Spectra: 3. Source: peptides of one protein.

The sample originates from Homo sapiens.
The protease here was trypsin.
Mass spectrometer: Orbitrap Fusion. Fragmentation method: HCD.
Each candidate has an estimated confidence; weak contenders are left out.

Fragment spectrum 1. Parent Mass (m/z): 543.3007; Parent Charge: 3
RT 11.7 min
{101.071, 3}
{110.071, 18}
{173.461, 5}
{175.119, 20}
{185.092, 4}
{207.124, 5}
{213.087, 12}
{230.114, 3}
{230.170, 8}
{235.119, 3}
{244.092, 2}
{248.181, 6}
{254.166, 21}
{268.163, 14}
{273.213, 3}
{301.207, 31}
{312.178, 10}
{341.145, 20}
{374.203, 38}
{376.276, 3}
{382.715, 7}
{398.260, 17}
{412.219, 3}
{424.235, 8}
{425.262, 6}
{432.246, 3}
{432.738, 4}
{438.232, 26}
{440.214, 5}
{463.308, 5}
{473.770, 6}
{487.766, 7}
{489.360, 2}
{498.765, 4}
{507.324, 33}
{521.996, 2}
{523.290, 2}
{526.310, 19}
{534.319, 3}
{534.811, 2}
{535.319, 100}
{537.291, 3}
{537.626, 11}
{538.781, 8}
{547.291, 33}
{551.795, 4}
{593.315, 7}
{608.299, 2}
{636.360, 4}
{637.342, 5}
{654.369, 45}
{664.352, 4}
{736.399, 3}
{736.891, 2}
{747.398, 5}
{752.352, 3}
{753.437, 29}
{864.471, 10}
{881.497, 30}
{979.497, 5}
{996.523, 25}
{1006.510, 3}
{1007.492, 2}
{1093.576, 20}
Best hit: (+229.16)-APHPDQVQTLHR
How sure: 0.99
Close rivals: none found
Annotated peaks:
b3: 535.32
y5: 654.37
b5^2+: 374.20
a3: 507.32
y9^2+: 547.29
b1: 301.21
y7: 881.50
y6: 753.44
b6^2+: 438.23
y8: 996.52
y9: 1093.58
y1: 175.12
PDQ internal: 341.15
y4: 526.31
imm(H): 110.07
b2: 398.26
b3^2+: 268.16
PD internal: 213.09
precursor-17^3+: 537.63
y2: 312.18
y7-17: 864.47
cleaved tag: 230.17
y9-17^2+: 538.78
b7^2+: 487.77
b9-18^2+: 593.32
y3: 425.26
y8-17: 979.50
PH-28 internal: 207.12
PDQV internal: 440.21
y5-17: 637.34
b5: 747.40
PD-28 internal: 185.09
y5-18: 636.36
b8^2+: 551.80
y11^2+: 664.35
y7-17^2+: 432.74
y8^2+: 498.77
PH internal: 235.12
y7-18^2+: 432.25
QT internal: 230.11
a1: 273.21
imm(Q): 101.07
DQ internal: 244.09

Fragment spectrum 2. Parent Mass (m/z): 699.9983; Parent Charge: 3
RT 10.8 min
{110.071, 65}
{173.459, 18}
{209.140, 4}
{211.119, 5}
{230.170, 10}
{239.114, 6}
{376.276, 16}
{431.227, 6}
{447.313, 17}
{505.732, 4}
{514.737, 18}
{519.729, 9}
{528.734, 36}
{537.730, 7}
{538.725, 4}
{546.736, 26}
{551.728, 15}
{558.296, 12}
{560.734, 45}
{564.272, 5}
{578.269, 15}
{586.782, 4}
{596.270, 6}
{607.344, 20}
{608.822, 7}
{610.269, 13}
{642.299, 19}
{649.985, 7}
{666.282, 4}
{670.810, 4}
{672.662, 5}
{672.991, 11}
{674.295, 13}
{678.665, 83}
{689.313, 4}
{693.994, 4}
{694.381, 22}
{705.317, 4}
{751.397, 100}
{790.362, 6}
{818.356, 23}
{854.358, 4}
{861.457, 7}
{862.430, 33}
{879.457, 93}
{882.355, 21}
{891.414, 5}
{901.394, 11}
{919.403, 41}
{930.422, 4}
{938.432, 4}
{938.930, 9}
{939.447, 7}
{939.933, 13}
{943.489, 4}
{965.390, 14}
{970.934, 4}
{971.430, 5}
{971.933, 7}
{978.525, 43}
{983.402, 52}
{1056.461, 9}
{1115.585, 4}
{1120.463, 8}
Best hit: (+229.16)-M(+15.99)EC(+57.02)SETHVQGSC(+57.02)AK(+229.16)
How sure: 0.99
Close rivals: none found
Annotated peaks:
y5: 751.40
y6: 879.46
precursor-64^3+: 678.67
imm(H): 110.07
b6: 983.40
b7^2+: 560.73
y7: 978.53
b6-64: 919.40
y6-17: 862.43
b5-64: 818.36
y4: 694.38
b5: 882.36
y3: 607.34
y2: 447.31
y1: 376.28
b7-18^2+: 551.73
b6-18: 965.39
b9^2+: 674.30
b8^2+: 610.27
y8^2+: 558.30
cleaved tag: 230.17
b7-64: 1056.46
b7: 1120.46
y9^2+: 608.82
TH internal: 239.11
y6-18^2+: 431.23
TH-28 internal: 211.12
precursor-18^3+: 693.99
a5: 854.36
b3: 666.28
y8: 1115.59
b4-64: 689.31

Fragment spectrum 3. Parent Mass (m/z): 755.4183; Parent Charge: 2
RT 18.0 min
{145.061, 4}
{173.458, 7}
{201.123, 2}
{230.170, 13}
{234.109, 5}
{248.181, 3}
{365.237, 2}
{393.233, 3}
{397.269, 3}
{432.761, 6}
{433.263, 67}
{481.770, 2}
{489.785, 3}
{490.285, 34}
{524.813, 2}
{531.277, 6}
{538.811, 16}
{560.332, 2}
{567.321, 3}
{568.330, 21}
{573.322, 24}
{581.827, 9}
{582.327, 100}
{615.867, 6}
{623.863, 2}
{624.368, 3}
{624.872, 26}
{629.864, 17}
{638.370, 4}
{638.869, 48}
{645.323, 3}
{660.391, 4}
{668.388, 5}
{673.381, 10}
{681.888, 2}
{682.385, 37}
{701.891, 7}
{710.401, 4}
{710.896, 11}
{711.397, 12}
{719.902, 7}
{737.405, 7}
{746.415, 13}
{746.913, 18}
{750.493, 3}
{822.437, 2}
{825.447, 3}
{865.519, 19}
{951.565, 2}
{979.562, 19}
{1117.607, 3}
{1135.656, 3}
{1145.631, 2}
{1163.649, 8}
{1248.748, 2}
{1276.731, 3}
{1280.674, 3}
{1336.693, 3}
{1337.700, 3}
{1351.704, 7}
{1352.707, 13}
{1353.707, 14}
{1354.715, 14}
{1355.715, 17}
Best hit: (+229.16)-YK(+229.16)DNPSISGA
How sure: 0.99
Close rivals: none found
Annotated peaks:
b6^2+: 582.33
b7^2+: 638.87
b8^2+: 682.39
b6-18^2+: 573.32
b3: 865.52
b4: 979.56
precursor-17^2+: 746.91
b7-18^2+: 629.86
b5^2+: 538.81
cleaved tag: 230.17
precursor-18^2+: 746.42
b9^2+ isotope: 711.40
b9^2+: 710.90
b8-18^2+: 673.38
b6: 1163.65
b9-18^2+: 701.89
y6: 531.28
y3: 234.11
SG internal: 145.06
b1: 393.23
y9: 1117.61
b7: 1276.73
y7: 645.32
a6: 1135.66
b2: 750.49
SI internal: 201.12
a1: 365.24
b6-18: 1145.63
a4: 951.57

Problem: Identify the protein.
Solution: Leucine-rich repeat-containing protein 37B (LRRC37B, Q96QE4).

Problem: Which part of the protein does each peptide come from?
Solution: APHPDQVQTLHR (472-483), MECSETHVQGSCAK (828-841), YKDNPSISGA (938-947).

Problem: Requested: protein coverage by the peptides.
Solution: Residue count: 36 covered of 947 total (4%).